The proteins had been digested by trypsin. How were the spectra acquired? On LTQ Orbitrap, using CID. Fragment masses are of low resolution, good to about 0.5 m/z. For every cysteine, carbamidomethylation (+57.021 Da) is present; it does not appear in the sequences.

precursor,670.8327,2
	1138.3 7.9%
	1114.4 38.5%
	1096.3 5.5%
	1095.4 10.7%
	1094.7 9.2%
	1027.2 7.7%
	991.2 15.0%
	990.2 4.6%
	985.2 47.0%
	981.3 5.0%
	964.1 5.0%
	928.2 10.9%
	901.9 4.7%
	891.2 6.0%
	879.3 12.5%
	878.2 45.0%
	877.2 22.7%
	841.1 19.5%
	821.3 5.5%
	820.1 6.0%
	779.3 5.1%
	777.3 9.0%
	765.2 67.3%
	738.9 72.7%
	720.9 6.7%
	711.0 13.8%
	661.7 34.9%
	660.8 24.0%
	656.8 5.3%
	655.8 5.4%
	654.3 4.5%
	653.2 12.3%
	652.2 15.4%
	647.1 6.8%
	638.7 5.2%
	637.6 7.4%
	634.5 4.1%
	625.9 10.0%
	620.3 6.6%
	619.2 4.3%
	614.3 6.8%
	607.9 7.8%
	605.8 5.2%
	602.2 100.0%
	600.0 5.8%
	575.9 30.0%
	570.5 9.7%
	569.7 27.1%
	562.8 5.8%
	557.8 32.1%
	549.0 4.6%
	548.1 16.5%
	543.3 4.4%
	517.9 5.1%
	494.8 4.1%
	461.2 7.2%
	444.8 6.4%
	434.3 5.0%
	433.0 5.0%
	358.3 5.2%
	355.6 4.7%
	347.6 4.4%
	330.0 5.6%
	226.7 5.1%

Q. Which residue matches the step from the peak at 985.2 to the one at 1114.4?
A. A difference of 129.2 is observed; it matches glutamate (E), residue mass 129.0.

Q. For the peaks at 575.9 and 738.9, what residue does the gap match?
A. gap=163.0; residue=tyrosine (Y); residue mass=163.1

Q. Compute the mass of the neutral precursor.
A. By the relation M = (m/z − 1.00728) × 2, M is 1339.651 Da.

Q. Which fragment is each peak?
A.
y5: 602.2
y6 +Y: 765.2
y7 +Y: 928.2
y8 +G: 985.2
y9 +E: 1114.4
y9 2+: 557.8
y10 2+ +L: 614.3
b5: 575.9
b6 +Y: 738.9
a5: 548.1
a10: 1138.3
precursor-H2O 2+: 661.7

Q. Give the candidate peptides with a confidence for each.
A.
1. LLEGYYPDTNR 0.99

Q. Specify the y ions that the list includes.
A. y5, y6, y7, y8, y9 and y10.

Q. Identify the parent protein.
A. Beta sliding clamp (C8U37_11353, A0A2T5IIJ4), residues 245 to 255.